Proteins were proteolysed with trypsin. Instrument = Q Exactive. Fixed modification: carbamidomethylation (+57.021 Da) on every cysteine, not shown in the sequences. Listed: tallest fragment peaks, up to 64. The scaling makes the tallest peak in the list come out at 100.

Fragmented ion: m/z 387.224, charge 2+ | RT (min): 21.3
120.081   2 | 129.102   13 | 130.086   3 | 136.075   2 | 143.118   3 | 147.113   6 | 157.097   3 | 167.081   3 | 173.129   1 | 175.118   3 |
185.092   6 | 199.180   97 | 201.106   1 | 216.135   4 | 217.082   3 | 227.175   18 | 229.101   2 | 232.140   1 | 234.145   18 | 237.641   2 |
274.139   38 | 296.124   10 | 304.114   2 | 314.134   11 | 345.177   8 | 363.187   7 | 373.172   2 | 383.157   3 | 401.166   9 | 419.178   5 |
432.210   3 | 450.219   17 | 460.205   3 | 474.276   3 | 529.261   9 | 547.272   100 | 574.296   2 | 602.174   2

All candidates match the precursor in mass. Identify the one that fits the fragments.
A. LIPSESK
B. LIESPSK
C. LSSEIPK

Answer: A
Matched b and y ions: 7 for A, 5 for B and 1 for C.

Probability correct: 99%
Annotated peaks:
- 129.102: y1-H2O
- 130.086: y1-NH3
- 147.113: y1
- 157.097: int. PS-CO
- 167.081: int. PS-H2O
- 185.092: int. PS
- 199.180: a2
- 216.135: y2-H2O
- 217.082: int. SE
- 227.175: b2
- 234.145: y2
- 274.139: y5^2+
- 296.124: int. PSE-H2O
- 304.114: int. SES
- 314.134: int. PSE
- 345.177: y3-H2O
- 363.187: y3
- 401.166: int. PSES
- 432.210: y4-H2O
- 450.219: y4
- 529.261: y5-H2O
- 547.272: y5